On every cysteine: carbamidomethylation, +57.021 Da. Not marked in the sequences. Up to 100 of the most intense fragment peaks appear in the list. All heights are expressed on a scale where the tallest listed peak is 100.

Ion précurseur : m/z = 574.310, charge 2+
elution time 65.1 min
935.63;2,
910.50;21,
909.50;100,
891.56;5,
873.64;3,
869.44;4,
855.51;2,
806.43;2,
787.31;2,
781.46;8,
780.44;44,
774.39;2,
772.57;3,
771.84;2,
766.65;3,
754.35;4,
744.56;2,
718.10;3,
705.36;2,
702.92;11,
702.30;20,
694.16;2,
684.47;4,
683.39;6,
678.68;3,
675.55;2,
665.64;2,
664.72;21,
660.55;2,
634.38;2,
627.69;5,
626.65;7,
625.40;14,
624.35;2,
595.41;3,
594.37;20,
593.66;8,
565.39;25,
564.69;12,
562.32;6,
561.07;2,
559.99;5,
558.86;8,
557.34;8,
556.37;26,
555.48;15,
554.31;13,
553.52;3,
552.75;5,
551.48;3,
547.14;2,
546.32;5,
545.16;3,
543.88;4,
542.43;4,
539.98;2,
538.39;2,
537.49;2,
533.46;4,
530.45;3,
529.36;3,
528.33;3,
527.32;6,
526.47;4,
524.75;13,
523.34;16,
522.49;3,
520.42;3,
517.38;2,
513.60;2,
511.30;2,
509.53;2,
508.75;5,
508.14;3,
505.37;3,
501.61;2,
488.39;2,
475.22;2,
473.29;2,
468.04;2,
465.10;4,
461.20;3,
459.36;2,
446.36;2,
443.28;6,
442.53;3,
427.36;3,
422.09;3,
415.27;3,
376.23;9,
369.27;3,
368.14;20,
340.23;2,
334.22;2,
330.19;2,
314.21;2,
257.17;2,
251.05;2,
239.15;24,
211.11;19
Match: (+26.02)-VLEWAFTQK
Chance of being right: 0.85
Theoretical neutral mass: 1146.6073 Da
Matched intensity: 50%
Cleavages seen: 5 of 8
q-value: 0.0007
Organism: Bacillus subtilis
Precursor neutral mass: 1146.605 Da
Labelled peaks: 211.11 a2, 239.15 b2, 257.17 y2-18, 340.23 a3, 368.14 b3, 369.27 b3 isotope, 376.23 y3, 505.37 y4-18, 523.34 y4, 554.31 b4, 565.39 p-18^2, 594.37 y5, 595.41 y5 isotope, 625.40 b5, 780.44 y6, 781.46 y6 isotope, 891.56 y7-18, 909.50 y7, 910.50 y7 isotope

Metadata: Organism(s): Bacillus subtilis subsp. subtilis str. 168. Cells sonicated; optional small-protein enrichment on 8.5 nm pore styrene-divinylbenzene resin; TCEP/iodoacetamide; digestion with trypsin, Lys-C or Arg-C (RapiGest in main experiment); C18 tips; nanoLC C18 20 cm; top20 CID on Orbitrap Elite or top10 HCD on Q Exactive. Sample conditions: strain: 168 trp+; material: cells (intracellular proteins); extract: Lys-C digest; method: LTQ Orbitrap Elite, CID. Enzyme used for proteolysis: trypsin. Fragmented by CID. Fragment masses are of low resolution, good to about 0.5 m/z.